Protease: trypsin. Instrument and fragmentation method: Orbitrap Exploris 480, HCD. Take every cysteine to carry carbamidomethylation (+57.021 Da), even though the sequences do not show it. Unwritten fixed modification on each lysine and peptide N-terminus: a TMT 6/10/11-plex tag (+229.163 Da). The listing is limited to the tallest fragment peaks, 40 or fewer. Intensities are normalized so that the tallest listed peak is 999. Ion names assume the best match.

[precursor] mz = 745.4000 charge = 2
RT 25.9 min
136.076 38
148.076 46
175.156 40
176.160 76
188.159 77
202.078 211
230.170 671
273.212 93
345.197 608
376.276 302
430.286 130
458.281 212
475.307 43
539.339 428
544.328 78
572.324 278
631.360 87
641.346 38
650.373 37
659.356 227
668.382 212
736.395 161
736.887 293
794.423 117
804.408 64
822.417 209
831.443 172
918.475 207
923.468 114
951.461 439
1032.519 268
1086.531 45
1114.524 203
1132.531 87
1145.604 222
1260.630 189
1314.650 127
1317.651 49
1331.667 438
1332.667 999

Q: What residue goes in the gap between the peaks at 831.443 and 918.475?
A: The gap comes to 87.032. The residue that fits is serine (S), residue mass 87.032.

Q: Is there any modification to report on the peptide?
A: No modification to report.

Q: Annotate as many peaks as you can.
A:
- 376.276: y(1)
- 539.339: y(2)
- 668.382: y(3)
- 831.443: y(4)
- 918.475: y(5)
- 1032.519: y(6)
- 1145.604: y(7)
- 345.197: b(1)
- 458.281: b(2)
- 572.324: b(3)
- 659.356: b(4)
- 822.417: b(5)
- 951.461: b(6)
- 1114.524: b(7)
- 650.373: y(3)-H2O
- 641.346: b(4)-H2O
- 804.408: b(5)-H2O
- 430.286: a(2)
- 544.328: a(3)
- 631.360: a(4)
- 794.423: a(5)
- 923.468: a(6)
- 1086.531: a(7)
- 736.395: precursor-H2O 2+
- 736.887: precursor-NH3 2+
- 136.076: immonium Y
- 230.170: intact tag

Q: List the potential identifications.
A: DLNSYEYK - 0.99

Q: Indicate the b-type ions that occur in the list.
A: b1, b2, b3, b4, b5, b6 and b7.